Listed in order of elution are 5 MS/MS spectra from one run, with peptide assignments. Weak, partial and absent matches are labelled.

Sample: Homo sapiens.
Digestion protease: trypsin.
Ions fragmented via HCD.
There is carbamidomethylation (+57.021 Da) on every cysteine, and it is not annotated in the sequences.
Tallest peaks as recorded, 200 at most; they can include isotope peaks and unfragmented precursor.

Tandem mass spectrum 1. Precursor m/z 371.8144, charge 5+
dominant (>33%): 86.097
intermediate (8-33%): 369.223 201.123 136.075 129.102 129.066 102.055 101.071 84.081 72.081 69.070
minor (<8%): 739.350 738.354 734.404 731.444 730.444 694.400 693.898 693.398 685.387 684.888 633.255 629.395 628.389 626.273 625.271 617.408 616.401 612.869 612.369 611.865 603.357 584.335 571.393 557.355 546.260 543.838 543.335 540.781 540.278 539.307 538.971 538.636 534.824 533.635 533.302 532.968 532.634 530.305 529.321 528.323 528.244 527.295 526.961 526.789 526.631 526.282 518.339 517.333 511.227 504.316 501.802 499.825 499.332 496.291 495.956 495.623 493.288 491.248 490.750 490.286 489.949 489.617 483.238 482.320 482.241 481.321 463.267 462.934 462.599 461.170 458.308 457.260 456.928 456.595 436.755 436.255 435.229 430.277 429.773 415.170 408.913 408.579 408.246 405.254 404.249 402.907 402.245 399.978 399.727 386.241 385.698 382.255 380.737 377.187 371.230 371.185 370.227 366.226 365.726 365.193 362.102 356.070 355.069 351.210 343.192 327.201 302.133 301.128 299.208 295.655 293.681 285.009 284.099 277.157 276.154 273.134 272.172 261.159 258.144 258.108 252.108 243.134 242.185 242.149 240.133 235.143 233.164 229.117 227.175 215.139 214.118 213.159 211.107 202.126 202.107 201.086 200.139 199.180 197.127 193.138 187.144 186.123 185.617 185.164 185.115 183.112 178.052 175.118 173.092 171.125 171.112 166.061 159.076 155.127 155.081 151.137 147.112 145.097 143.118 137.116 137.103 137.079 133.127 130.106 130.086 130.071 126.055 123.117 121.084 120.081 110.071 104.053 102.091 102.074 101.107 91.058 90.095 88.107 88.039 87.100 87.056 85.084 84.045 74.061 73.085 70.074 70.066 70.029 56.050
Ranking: {"IGAEVYHNLKNVIKEK": "near certain"}
Calculated monoisotopic mass: 1854.0363 Da | Source protein: Alpha-enolase (ENO1, P06733) | Residues whose order the peaks leave open: I1-G2, N8-L9
Peak identities: y1 +K (147.112), y1++ (74.061), y2 +E (276.154), y3 +K (404.249), y4 +I (517.333), y5 +V (616.401), y6 +N (730.444), y6++ (365.726), y7++ +K (429.773), y9++ +NL (543.335), y10++ +H (611.865), y10+++ (408.246), y11++ +Y (693.398), y11+++ (462.599), y12+++ +V (495.623), y13+++ +E (538.636), b2 +IG (171.112), b3 +A (242.149), b7++ (385.698), y1-H2O (129.102), y1-NH3 (130.086), y2-H2O (258.144), y3-H2O (386.241), y9-NH3++ (534.824), y10-NH3++ (603.357), y11-NH3++ (684.888), a2 (143.118), internal GA-CO (101.071), internal GA (129.066), internal AE-CO (173.092), internal VI-CO (185.164), internal NV-CO (186.123), internal AE (201.086), internal EV-CO (201.123), internal EV-H2O (211.107), internal VI (213.159), internal NV (214.118), internal EV (229.117), internal LK (242.185), internal HN (252.108), internal GAE (258.108), internal YH-CO (273.134), internal YH (301.128), internal NVI (327.201), internal HNL (365.193), internal IKE (371.230), internal YHN (415.170), internal HNLK (493.288), immonium V (72.081), immonium E-H2O (84.045), immonium K-NH3 (84.081), immonium L/I (86.097), immonium N (87.056), immonium K (101.107), immonium E (102.055), immonium H (110.071), immonium Y (136.075), immonium V isotope (73.085), immonium K-NH3 isotope (85.084), immonium L/I isotope (87.100), internal GA-CO isotope (102.074), internal GA isotope (130.071), y1-H2O isotope (130.106), immonium Y isotope (137.079), internal EV-CO isotope (202.126), y2 isotope (277.157), internal YH isotope (302.133), y6++ isotope (366.226), y3 isotope (405.254), y10+++ isotope (408.579), y10+++ 2nd isotope (408.913), y7++ isotope (430.277), y11+++ isotope (462.934), y11+++ 2nd isotope (463.267), y12+++ isotope (495.956), y12+++ 2nd isotope (496.291), y4 isotope (518.339), y13+++ isotope (538.971), y13+++ 2nd isotope (539.307), y9++ isotope (543.838), y10++ isotope (612.369), y10++ 2nd isotope (612.869), y5 isotope (617.408), y11-NH3++ isotope (685.387), y11++ isotope (693.898), y11++ 2nd isotope (694.400), y6 isotope (731.444)

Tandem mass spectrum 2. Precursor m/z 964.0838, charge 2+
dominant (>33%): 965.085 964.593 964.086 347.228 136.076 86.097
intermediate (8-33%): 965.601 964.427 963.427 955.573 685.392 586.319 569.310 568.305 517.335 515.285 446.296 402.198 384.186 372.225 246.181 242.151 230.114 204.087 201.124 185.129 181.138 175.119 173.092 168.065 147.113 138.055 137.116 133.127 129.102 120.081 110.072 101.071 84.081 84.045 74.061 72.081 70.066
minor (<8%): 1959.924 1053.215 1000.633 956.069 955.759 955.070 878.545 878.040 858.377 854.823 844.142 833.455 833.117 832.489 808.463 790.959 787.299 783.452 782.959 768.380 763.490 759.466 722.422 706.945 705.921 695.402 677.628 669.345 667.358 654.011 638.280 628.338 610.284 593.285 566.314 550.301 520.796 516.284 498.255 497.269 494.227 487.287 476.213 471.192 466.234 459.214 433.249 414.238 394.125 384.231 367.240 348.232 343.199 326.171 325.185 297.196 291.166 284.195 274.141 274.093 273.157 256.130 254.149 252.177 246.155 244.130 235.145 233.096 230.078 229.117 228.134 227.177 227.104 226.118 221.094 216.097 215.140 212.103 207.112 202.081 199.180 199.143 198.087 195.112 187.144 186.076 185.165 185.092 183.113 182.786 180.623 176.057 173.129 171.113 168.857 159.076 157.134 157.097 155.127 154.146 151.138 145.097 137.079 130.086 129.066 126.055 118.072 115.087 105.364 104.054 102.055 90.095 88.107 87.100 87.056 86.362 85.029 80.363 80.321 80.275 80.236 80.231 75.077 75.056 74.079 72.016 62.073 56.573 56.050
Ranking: {"TATQLAVNKIKEIAVTVK": "near certain"}
Calculated monoisotopic mass: 1926.1514 Da | Source protein: T-complex protein 1 subunit eta (CCT7, Q99832) | Residues whose order the peaks leave open: T1-A2, N8-K9, I10-K11, E12-I13
Peak identities: y1 +K (147.113), y2 +V (246.181), y3 +T (347.228), y4 +V (446.296), y5 +A (517.335), y7 +EI (759.466), y9 +IK (1000.633), y13++ (706.945), y14++ +L (763.490), y16++ +TQ (878.040), b2 +TA (173.092), b3 +T (274.141), b4 +Q (402.198), b5 +L (515.285), b6 +A (586.319), b7 +V (685.392), b13++ (705.921), y1-H2O (129.102), y1-NH3 (130.086), b3-H2O (256.130), b4-H2O (384.186), b5-H2O (497.269), b5-NH3 (498.255), b6-H2O (568.305), b16-H2O++ (832.489), a1 (74.061), a2 (145.097), a5 (487.287), p-H2O++ (955.070), p-NH3++ (955.573), p++ (964.086), internal LA-CO (157.134), internal AV (171.113), internal VT-CO (173.129), internal VT-H2O (183.113), internal LA (185.129), internal VT (201.124), internal TQ-H2O (212.103), internal TQ (230.114), internal QL (242.151), internal LAV (284.195), internal TQL-H2O (325.185), internal TQL (343.199), immonium V (72.081), immonium E-H2O (84.045), immonium K-NH3 (84.081), immonium L/I (86.097), immonium N (87.056), immonium Q (101.071), immonium E (102.055), immonium L/I isotope (87.100), y3 isotope (348.232), b5 isotope (516.284), y16++ isotope (878.545), p-NH3++ isotope (956.069), p++ isotope (964.593)

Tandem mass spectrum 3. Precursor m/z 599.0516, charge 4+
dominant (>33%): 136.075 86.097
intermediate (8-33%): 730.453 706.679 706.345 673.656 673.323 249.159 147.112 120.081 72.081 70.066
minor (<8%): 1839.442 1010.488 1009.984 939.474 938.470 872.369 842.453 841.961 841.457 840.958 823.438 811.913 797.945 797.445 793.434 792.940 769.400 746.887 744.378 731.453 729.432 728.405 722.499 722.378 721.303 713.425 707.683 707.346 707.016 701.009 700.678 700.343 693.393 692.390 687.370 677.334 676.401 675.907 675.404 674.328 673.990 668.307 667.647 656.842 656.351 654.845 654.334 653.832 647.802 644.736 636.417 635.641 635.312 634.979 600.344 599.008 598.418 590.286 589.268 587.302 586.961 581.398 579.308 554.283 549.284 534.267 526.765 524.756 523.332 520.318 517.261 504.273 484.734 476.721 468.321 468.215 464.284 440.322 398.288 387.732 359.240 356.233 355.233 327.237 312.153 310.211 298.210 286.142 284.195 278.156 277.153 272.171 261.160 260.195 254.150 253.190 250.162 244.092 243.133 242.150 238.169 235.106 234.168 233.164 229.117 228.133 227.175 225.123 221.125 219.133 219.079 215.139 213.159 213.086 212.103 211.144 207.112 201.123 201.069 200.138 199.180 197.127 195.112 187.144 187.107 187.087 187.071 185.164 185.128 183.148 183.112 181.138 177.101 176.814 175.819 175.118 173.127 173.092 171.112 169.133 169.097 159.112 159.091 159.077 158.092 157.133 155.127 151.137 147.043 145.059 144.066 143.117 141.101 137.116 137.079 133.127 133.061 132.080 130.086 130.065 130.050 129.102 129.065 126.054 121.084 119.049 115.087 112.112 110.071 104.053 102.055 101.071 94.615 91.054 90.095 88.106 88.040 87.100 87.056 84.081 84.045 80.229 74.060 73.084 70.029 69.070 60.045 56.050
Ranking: {"YIVN(+0.98)GSHEANKLQDMLDGFIK": "likely", "YIVNGSHEAN(+0.98)KLQDMLDGFIK": "long shot", "YIVNGSHEANKLQ(+0.98)DMLDGFIK": "long shot"}
The doubt is over which residue is modified.
Source protein: Eukaryotic translation initiation factor 5 (EIF5, P55010)
Peak identities (first sequence): y1 +K (147.112), y1++ (74.060), y2 +I (260.195), y4 +GF (464.284), y5 +D (579.308), y6 +L (692.390), y7 +M (823.438), y8 +D (938.470), y13++ (746.887), y15+++ +HE (586.961), y17+++ +GS (634.979), y18+++ +N(+0.98) (673.323), y19+++ +V (706.345), b2 +YI (277.153), b6 (635.312), y1-H2O (129.102), y1-NH3 (130.086), y9-H2O++ (524.756), a2 (249.159), internal GS (145.059), internal IV-CO (185.164), internal LD-CO (201.123), internal IV (213.159), internal LD (229.117), internal FI-CO (233.164), internal LQ (242.150), internal QD (244.092), internal FI (261.160), immonium S (60.045), immonium V (72.081), immonium E-H2O (84.045), immonium K-NH3 (84.081), immonium L/I (86.097), immonium N (87.056), immonium D (88.040), immonium Q (101.071), immonium E (102.055), immonium M (104.053), immonium H (110.071), immonium F (120.081), immonium Y (136.075), immonium V isotope (73.084), immonium L/I isotope (87.100), immonium F isotope (121.084), immonium Y isotope (137.079), internal FI-CO isotope (234.168), a2 isotope (250.162), b2 isotope (278.156), y18+++ isotope (673.656), y18+++ 2nd isotope (673.990), y18+++ 3rd isotope (674.328), y19+++ isotope (706.679), y19+++ 2nd isotope (707.016), y19+++ 3rd isotope (707.346), y8 isotope (939.474)

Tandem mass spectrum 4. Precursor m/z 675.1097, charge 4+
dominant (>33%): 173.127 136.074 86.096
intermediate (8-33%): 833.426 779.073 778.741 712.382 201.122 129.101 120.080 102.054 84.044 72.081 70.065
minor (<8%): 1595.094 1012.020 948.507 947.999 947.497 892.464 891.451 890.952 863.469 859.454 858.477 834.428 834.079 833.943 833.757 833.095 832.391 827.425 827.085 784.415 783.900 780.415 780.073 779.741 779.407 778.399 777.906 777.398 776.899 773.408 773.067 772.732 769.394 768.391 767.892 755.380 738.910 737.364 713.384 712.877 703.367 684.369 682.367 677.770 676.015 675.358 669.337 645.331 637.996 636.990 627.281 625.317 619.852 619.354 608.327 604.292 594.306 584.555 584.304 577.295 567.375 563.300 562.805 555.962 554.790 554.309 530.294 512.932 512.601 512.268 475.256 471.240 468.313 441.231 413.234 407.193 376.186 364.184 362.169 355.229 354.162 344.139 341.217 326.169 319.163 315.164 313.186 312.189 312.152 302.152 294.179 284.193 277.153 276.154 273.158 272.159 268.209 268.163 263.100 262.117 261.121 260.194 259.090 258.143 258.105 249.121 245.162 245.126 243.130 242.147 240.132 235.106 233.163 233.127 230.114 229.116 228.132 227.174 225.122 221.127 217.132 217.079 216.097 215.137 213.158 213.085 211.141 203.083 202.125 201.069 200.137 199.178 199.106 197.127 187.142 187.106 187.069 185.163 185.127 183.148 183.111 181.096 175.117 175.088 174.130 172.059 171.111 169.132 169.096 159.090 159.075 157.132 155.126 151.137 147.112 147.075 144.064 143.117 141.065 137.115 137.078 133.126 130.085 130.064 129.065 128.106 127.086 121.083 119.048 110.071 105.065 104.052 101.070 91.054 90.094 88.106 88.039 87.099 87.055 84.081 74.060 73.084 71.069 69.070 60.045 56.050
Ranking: {"SIYPTLEIDIEGELQKLKGYMEK": "very likely"}
Calculated monoisotopic mass: 2696.3983 Da | Source protein: Adenylosuccinate synthetase isozyme 2 (ADSS2, P30520) | Residues whose order the peaks leave open: S1-I2, P4-L6, G12-E13, Q15-K18, G19-Y20
Peak identities: y1 +K (147.112), y1++ (74.060), y2 +E (276.154), y3 +M (407.193), y5 +GY (627.281), y9++ (562.805), y10++ +L (619.354), y10+++ (413.234), y12++ +GE (712.382), y12+++ (475.256), y13++ +E (776.899), y14+++ +I (555.962), y15++ +D (890.952), y15+++ (594.306), y16++ +I (947.497), y17++ +E (1012.020), y20+++ +PTL (778.741), y20++++ (584.304), y21+++ +Y (833.095), b2 +SI (201.122), b3 +Y (364.184), y1-H2O (129.101), y1-NH3 (130.085), y2-H2O (258.143), y6-H2O (737.364), y12-H2O++ (703.367), y13-H2O++ (767.892), y13-NH3++ (768.391), b2-H2O (183.111), a1 (60.045), a2 (173.127), internal EG-CO (159.075), internal PT-CO (171.111), internal PT-H2O (181.096), internal EG (187.069), internal TL-CO (187.142), internal TL-H2O (197.127), internal PT (199.106), internal TL (215.137), internal LE-H2O (225.122), internal ID (229.116), internal YP-CO (233.127), internal LQ (242.147), internal LE (243.130), internal YP (261.121), internal IY (277.153), internal PTL-H2O (294.179), internal PTL (312.189), internal YPT (362.169), internal PTLE (441.231), internal LEID (471.240), internal PTLEID (669.337), immonium P (70.065), immonium E-H2O (84.044), immonium K-NH3 (84.081), immonium L/I (86.096), immonium D (88.039), immonium Q (101.070), immonium E (102.054), immonium M (104.052), immonium Y (136.074), immonium P isotope (71.069), immonium L/I isotope (87.099), immonium Y isotope (137.078), a2 isotope (174.130), b2 isotope (202.125), y20++++ isotope (584.555), y10++ isotope (619.852), y12++ isotope (712.877), y12++ 2nd isotope (713.384), y13++ isotope (777.398), y13++ 2nd isotope (777.906), y20+++ isotope (779.073), y20+++ 2nd isotope (779.407), y20+++ 3rd isotope (779.741), y21+++ isotope (833.426), y21+++ 2nd isotope (833.757), y15++ isotope (891.451), y16++ isotope (947.999), y16++ 2nd isotope (948.507)

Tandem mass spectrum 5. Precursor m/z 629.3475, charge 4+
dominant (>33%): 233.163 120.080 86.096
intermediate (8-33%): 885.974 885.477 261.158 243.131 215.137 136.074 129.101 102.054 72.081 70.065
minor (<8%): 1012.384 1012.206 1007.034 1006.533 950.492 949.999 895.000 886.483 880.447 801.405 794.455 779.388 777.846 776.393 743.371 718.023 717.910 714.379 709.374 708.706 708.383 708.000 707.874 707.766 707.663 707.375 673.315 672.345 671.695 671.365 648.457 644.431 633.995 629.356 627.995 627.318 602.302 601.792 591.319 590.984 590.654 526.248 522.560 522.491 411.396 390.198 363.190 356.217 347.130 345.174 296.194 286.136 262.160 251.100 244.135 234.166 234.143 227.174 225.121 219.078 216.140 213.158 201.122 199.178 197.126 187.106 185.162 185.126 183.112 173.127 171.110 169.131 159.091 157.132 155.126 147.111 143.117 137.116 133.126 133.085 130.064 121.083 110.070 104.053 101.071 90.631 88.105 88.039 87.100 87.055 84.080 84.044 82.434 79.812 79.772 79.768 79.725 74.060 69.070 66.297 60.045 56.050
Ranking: {"LFLELEPQVRDIIFKFYESK": "near certain"}
Calculated monoisotopic mass: 2513.3570 Da | Source protein: COP9 signalosome complex subunit 1 (GPS1, Q13098) | Residues whose order the peaks leave open: L1-F2, P7-F14
Peak identities: y1 +K (147.111), y1++ (74.060), y2 +S (234.143), y3 +E (363.190), y4 +Y (526.248), y5 +F (673.315), y6 +K (801.405), y14++ (885.477), y14+++ (590.654), y15++ +E (949.999), y16++ +L (1006.533), y16+++ (671.365), y17+++ +E (714.379), b2 +LF (261.158), y1-H2O (129.101), y3-H2O (345.174), a2 (233.163), internal II-CO (199.178), internal LE-CO (215.137), internal LE-H2O (225.121), internal II (227.174), internal LE (243.131), internal LEL (356.217), internal FLE (390.198), immonium S (60.045), immonium P (70.065), immonium V (72.081), immonium E-H2O (84.044), immonium K-NH3 (84.080), immonium L/I (86.096), immonium D (88.039), immonium Q (101.071), immonium E (102.054), immonium F (120.080), immonium Y (136.074), immonium L/I isotope (87.100), immonium F isotope (121.083), internal LE-CO isotope (216.140), a2 isotope (234.166), internal LE isotope (244.135), b2 isotope (262.160), y14+++ isotope (590.984), y14+++ 2nd isotope (591.319), y16+++ isotope (671.695), y14++ isotope (885.974), y14++ 2nd isotope (886.483), y15++ isotope (950.492), y16++ isotope (1007.034)